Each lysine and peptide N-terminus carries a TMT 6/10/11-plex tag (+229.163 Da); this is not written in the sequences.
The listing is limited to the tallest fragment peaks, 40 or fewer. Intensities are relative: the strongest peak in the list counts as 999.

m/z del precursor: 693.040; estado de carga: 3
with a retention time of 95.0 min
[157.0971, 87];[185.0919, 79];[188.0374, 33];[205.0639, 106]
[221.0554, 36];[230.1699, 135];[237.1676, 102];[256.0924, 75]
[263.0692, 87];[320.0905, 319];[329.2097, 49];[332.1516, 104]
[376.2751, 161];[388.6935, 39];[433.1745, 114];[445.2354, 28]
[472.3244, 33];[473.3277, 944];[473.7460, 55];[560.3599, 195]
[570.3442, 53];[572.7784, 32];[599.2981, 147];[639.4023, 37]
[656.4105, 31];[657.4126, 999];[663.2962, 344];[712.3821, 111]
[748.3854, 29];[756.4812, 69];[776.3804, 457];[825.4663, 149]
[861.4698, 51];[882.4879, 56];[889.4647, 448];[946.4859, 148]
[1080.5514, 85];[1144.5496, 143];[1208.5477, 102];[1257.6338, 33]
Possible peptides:
1. GM[+15.9949]NDLLGM[+15.9949]DLVPSPK (very strong)
Modified residues: oxidation on M2 and oxidation on M8
Molecular formula: C84[13C]8H155N19[15N]2O28S2
Calculated monoisotopic mass: 2076.1001 Da
Matched intensity: 90%
Protein: Cytochrome c oxidase subunit 5A, mitochondrial (COX5A, Q94514)
Residues whose order the peaks leave open: G1-D4, M8-D9
Fragment matches: {"157.0971": "int(PS-CO)", "185.0919": "int(PS)", "205.0639": "int(GM[+15.9949])", "230.1699": "tag ion", "237.1676": "y2^2", "263.0692": "int(M[+15.9949]D)", "320.0905": "int(GM[+15.9949]D)", "329.2097": "y4^2", "376.2751": "y1", "433.1745": "int(LGM[+15.9949]D)", "473.3277": "y2", "560.3599": "y3", "599.2981": "b4-CH4SO", "639.4023": "y4-H2O", "657.4126": "y4", "663.2962": "b4", "712.3821": "b5-CH4SO", "748.3854": "a5", "756.4812": "y5", "776.3804": "b5", "825.4663": "b6-CH4SO", "861.4698": "a6", "882.4879": "b7-CH4SO", "889.4647": "b6", "946.4859": "b7", "1144.5496": "b9-CH4SO", "1208.5477": "b9", "1257.6338": "b10-CH4SO"}

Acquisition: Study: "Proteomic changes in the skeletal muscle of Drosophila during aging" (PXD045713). organism=Drosophila melanogaster. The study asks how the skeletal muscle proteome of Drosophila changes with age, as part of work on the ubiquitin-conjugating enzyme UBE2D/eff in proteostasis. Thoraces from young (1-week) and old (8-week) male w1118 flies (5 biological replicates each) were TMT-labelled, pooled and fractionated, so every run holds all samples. Sample conditions: run type: fraction series; strain: w1118; material: thorax (skeletal muscle), male; mixed conditions: age 1 week and 8 weeks; fraction: 1. The peptides result from digestion with trypsin. Tandem mass spectra were obtained on Orbitrap Fusion by means of HCD fragmentation.